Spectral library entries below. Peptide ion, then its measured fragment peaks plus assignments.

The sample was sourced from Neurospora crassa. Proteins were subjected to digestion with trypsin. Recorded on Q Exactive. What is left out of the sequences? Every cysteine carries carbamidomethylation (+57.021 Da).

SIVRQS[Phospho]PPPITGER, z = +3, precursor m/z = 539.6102
- 101.072 ... 11 <Imm-Q>
- 102.056 ... 17 <Imm-E>
- 104.108 ... 13
- 110.072 ... 43
- 112.088 ... 14 <Imm-R-NH3>
- 115.087 ... 12
- 116.071 ... 14
- 120.081 ... 75
- 129.103 ... 92
- 130.087 ... 34
- 136.063 ... 15
- 136.076 ... 27
- 141.103 ... 27
- 143.118 ... 13
- 147.113 ... 53
- 153.103 ... 15
- 155.082 ... 11
- 158.093 ... 13 <y(1)-NH3>
- 167.082 ... 40
- 169.098 ... 29
- 173.129 ... 84 <a(2)>
- 175.119 ... 60 <y(1)>
- 181.097 ... 18 <y(3) 2+>
- 183.113 ... 14 <b(2)-H2O>
- 183.150 ... 100
- 184.074 ... 22
- 185.092 ... 12
- 195.076 ... 16
- 197.129 ... 14
- 201.124 ... 34 <b(2)>
- 211.144 ... 91
- 213.087 ... 12
- 217.135 ... 18
- 226.119 ... 15
- 226.155 ... 18
- 238.119 ... 13
- 244.167 ... 12
- 245.129 ... 12
- 252.077 ... 11
- 272.173 ... 11
- 278.150 ... 13
- 294.181 ... 20
- 328.113 ... 14
- 361.720 ... 17
- 365.182 ... 19
- 375.717 ... 14 <b(7)-H3PO4 2+>
- 378.169 ... 11
- 453.255 ... 19
- 455.263 ... 14
- 462.228 ... 18 <y(4)>
- 522.320 ... 20
- 529.300 ... 36
- 575.318 ... 11 <y(5)>
- 582.389 ... 13
- 593.857 ... 21
- 599.352 ... 20
- 604.312 ... 35
- 652.341 ... 19
- 653.378 ... 15 <b(6)-H3PO4>
- 659.865 ... 18 <y(12)-H3PO4 2+>
- 672.370 ... 45 <y(6)>
- 721.418 ... 12
- 754.448 ... 31
- 769.427 ... 14 <y(7)>
ID confidence: 98%

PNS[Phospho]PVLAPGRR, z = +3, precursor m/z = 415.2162
- 101.071 ... 9
- 110.072 ... 60
- 112.087 ... 23 <Imm-R-NH3>
- 113.071 ... 8
- 115.087 ... 19
- 116.071 ... 19
- 120.081 ... 35
- 129.103 ... 68
- 130.087 ... 23
- 136.062 ... 18
- 136.074 ... 20
- 139.086 ... 10
- 140.082 ... 8
- 141.102 ... 9
- 143.118 ... 16
- 147.113 ... 21
- 156.077 ... 11
- 157.108 ... 10 <y(1)-H2O>
- 157.134 ... 12
- 158.092 ... 22 <y(1)-NH3>
- 167.082 ... 34
- 169.134 ... 29
- 171.113 ... 11
- 175.119 ... 100 <y(1)>
- 181.097 ... 11
- 183.149 ... 8
- 185.092 ... 10
- 186.088 ... 25
- 189.102 ... 13
- 195.076 ... 12 <b(2)-NH3>
- 197.128 ... 15
- 203.103 ... 10
- 207.113 ... 10
- 208.109 ... 11
- 208.403 ... 11
- 212.103 ... 13 <b(2)>
- 212.139 ... 11
- 218.149 ... 8
- 240.136 ... 10
- 243.151 ... 8 <y(4) 2+>
- 254.160 ... 9
- 255.145 ... 47
- 257.164 ... 11
- 266.149 ... 14
- 272.171 ... 29
- 281.124 ... 8 <b(3)-H3PO4>
- 332.124 ... 50
- 335.208 ... 8 <y(6) 2+>
- 344.977 ... 26
- 369.225 ... 26
- 433.276 ... 18 <y(8) 2+>
- 434.234 ... 18
- 467.781 ... 11 <y(9)-H3PO4 2+>
- 468.274 ... 16
- 479.270 ... 11
- 480.260 ... 10
- 485.297 ... 15 <y(4)>
- 497.287 ... 27
- 516.285 ... 9
- 524.805 ... 26 <y(10)-H3PO4 2+>
- 535.299 ... 15
- 539.300 ... 10 <y(5)-NH3>
- 547.326 ... 16
- 556.332 ... 9 <y(5)>
ID confidence: 99%